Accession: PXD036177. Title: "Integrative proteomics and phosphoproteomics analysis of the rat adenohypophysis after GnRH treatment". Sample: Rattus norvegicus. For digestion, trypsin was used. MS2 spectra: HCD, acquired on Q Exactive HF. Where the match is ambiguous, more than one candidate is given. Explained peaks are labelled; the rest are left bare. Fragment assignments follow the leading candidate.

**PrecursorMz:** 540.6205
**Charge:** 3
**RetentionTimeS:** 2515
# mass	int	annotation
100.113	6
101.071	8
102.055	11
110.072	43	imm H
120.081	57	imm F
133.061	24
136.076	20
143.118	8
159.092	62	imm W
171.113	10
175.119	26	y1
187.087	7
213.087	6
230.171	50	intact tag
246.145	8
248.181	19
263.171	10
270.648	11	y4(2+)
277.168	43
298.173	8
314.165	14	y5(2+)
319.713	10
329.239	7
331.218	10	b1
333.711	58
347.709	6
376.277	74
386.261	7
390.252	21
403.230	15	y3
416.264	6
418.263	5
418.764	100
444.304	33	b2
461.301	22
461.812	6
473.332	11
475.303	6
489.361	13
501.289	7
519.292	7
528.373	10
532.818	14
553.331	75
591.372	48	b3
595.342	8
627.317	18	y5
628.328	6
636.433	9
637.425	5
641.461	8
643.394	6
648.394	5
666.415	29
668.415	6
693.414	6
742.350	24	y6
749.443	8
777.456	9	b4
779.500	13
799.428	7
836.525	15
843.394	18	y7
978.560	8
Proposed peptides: {"[TMT6plex]-TIFWTDSHLDR": 0.99}
Chemical formula: C71[13C]4H111N18[15N]O21
Theoretical neutral mass: 1618.8306 Da
Precursor mass error: +5.6 ppm
Matched intensity: 36%
Cleavages seen: 9 of 10
From protein: Nidogen 1 (Nid1, F1LM84)
Location: 1033-1043
Stretches of unproven order: L9-D10